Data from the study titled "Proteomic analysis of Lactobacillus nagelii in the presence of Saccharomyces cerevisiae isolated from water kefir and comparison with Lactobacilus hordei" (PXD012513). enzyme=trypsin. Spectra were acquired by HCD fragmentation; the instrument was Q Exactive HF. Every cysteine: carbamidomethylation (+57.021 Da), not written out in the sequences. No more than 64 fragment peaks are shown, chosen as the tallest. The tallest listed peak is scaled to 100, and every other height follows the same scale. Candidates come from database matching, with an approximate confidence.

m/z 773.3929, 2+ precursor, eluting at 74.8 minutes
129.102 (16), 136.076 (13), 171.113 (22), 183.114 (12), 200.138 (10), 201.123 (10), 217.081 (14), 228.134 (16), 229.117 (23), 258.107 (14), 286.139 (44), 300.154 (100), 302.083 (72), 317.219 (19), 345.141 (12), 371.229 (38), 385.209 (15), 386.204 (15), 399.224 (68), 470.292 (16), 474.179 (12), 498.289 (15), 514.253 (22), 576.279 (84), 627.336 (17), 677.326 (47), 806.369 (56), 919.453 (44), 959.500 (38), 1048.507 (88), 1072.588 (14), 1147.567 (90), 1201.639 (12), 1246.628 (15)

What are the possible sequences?
LGEVVEIETPGGSMK
Confidence: 0.99

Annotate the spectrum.
y1-H2O at 129.102, b2 at 171.113, internal EV-CO at 201.123, internal EV at 229.117, internal GEV at 286.139, b3 at 300.154, a4 at 371.229, internal GEVV at 385.209, b4 at 399.224, b5 at 498.289, y6 at 576.279, b6 at 627.336, y7 at 677.326, y8 at 806.369, y9 at 919.453, y10 at 1048.507, y11 at 1147.567, y12 at 1246.628

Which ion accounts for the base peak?
The m/z 300.154 peak is b3, meaning the first 3 residues (LGE), charge 1+.

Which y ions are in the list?
y6, y7, y8, y9, y10, y11 and y12.

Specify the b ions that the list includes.
b2, b3, b4, b5 and b6.